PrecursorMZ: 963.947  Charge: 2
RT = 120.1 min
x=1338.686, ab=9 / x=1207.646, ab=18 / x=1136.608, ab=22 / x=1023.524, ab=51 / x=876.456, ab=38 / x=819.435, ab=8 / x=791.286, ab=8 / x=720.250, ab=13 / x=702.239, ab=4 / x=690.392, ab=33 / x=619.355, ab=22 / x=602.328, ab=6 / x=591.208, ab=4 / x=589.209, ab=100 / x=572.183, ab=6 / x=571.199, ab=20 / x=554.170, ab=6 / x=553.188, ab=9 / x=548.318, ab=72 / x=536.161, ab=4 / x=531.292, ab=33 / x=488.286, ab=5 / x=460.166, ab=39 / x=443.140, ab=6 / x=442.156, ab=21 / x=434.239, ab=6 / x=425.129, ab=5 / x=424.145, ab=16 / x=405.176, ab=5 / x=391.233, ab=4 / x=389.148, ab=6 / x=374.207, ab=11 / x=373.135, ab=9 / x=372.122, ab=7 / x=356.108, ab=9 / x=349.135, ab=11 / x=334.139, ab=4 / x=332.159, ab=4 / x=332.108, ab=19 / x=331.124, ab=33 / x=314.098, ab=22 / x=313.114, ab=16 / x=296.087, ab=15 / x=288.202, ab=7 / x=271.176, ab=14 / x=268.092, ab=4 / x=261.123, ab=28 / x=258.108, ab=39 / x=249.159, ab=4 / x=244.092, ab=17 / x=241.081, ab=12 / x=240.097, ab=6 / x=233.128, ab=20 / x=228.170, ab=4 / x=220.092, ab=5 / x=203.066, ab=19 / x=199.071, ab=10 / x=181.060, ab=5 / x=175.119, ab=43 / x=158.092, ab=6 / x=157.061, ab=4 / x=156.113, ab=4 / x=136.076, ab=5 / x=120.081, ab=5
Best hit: (+42.01)-SSDQEMAIFGEAAPYLR
Estimated confidence: high, 99%
Alternatives: n/a
Calculated monoisotopic mass: 1925.8829 Da
Bonds covered: 13 of 16
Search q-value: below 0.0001
Neutral mass: 1925.879 Da
Peak labels:
x=1338.686, ab=9, ann=y12 / x=1207.646, ab=18, ann=y11 / x=1136.608, ab=22, ann=y10 / x=1023.524, ab=51, ann=y9 / x=876.456, ab=38, ann=y8 / x=819.435, ab=8, ann=y7 / x=791.286, ab=8, ann=b7 / x=720.250, ab=13, ann=b6 / x=702.239, ab=4, ann=b6-H2O / x=690.392, ab=33, ann=y6 / x=619.355, ab=22, ann=y5 / x=602.328, ab=6, ann=y5-NH3 / x=591.208, ab=4, ann=? / x=589.209, ab=100, ann=b5 / x=572.183, ab=6, ann=b5-NH3 / x=571.199, ab=20, ann=b5-H2O / x=554.170, ab=6, ann=? / x=553.188, ab=9, ann=? / x=548.318, ab=72, ann=y4 / x=536.161, ab=4, ann=? / x=531.292, ab=33, ann=y4-NH3 / x=488.286, ab=5, ann=? / x=460.166, ab=39, ann=b4 / x=443.140, ab=6, ann=b4-NH3 / x=442.156, ab=21, ann=b4-H2O / x=434.239, ab=6, ann=y3-NH3 / x=425.129, ab=5, ann=? / x=424.145, ab=16, ann=? / x=405.176, ab=5, ann=int FGEA / x=391.233, ab=4, ann=? / x=389.148, ab=6, ann=int QEM / x=374.207, ab=11, ann=int PYL / x=373.135, ab=9, ann=int DQE / x=372.122, ab=7, ann=? / x=356.108, ab=9, ann=? / x=349.135, ab=11, ann=? / x=334.139, ab=4, ann=int FGE / x=332.159, ab=4, ann=int APY / x=332.108, ab=19, ann=b3 / x=331.124, ab=33, ann=int SDQ / x=314.098, ab=22, ann=b3-H2O / x=313.114, ab=16, ann=int SDQ-H2O / x=296.087, ab=15, ann=? / x=288.202, ab=7, ann=y2 / x=271.176, ab=14, ann=y2-NH3 / x=268.092, ab=4, ann=? / x=261.123, ab=28, ann=int PY / x=258.108, ab=39, ann=int QE / x=249.159, ab=4, ann=? / x=244.092, ab=17, ann=int DQ / x=241.081, ab=12, ann=? / x=240.097, ab=6, ann=int QE-H2O / x=233.128, ab=20, ann=int PY-CO / x=228.170, ab=4, ann=? / x=220.092, ab=5, ann=? / x=203.066, ab=19, ann=int SD / x=199.071, ab=10, ann=b2-H2O / x=181.060, ab=5, ann=? / x=175.119, ab=43, ann=y1 / x=158.092, ab=6, ann=y1-NH3 / x=157.061, ab=4, ann=? / x=156.113, ab=4, ann=? / x=136.076, ab=5, ann=imm. Y / x=120.081, ab=5, ann=imm. F

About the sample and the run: The sample was taken from Equus caballus. The peptides result from digestion with trypsin. Analysis was carried out on Q Exactive HF.